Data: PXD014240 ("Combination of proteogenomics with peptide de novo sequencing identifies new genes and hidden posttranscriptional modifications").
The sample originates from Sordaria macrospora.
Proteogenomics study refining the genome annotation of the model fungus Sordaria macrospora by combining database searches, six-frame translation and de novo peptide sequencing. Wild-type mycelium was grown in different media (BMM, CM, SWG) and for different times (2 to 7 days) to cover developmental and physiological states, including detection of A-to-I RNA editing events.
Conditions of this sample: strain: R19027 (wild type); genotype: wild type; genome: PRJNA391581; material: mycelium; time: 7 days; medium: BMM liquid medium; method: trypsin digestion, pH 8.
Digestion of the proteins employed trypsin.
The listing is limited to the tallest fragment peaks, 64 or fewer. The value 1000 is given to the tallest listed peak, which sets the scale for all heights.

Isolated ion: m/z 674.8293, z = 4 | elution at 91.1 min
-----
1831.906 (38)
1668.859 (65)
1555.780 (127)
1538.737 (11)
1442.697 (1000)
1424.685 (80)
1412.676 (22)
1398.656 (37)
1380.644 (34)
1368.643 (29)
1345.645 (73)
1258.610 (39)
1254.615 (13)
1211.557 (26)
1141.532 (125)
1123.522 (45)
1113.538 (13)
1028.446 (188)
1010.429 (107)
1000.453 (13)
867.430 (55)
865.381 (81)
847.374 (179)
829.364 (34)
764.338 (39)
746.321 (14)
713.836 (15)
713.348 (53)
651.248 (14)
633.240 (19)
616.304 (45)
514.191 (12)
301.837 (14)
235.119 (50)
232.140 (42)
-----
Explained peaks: none
Best match: none found
Observed mass: 2695.288 Da